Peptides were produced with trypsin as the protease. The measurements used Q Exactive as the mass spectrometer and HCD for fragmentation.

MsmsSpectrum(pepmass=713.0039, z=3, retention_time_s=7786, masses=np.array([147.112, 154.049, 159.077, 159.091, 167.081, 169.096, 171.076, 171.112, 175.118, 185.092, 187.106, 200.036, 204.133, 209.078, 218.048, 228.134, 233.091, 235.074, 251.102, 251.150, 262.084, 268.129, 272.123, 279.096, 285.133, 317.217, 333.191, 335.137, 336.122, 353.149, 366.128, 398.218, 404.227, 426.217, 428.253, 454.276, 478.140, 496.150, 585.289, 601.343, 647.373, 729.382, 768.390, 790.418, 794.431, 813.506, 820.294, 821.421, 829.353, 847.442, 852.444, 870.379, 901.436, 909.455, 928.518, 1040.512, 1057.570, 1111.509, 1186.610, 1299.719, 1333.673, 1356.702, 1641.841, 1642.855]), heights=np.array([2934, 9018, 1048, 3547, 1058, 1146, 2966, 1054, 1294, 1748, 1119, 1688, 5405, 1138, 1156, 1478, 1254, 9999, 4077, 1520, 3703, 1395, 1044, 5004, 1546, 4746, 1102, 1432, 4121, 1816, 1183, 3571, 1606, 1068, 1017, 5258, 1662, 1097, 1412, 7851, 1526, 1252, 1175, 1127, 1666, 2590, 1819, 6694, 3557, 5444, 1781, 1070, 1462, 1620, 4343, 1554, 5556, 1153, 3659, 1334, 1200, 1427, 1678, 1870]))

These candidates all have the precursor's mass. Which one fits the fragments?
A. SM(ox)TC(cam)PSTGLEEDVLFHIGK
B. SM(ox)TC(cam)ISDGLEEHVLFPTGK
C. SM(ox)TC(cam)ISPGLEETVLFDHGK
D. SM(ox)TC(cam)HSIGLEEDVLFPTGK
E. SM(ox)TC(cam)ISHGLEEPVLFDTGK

(A)
How many b and y ions does each candidate match? 17 for A, 8 for B, 8 for C, 8 for D and 8 for E.

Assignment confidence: confident
Labelled peaks:
y1 147.11
int TG 159.08
int PS-H2O 167.08
b2-CH4SO 171.08
int GL 171.11
int PS 185.09
y2-NH3 187.11
y2 204.13
b2 235.07
int HI 251.15
int TC(cam) 262.08
b3-CH4SO 272.12
int FH 285.13
y3 317.22
b3 336.12
int LFH 398.22
y4 454.28
b4-H2O 478.14
b4 496.15
y10-NH3 2+ 585.29
y5 601.34
y13 2+ 729.38
y7 813.51
b8-H2O 820.29
y15 2+ 821.42
y16 2+ 901.44
y8 928.52
y9 1057.57
y10 1186.61
y12 1356.70
y15 1641.84
y15 M+1 1642.86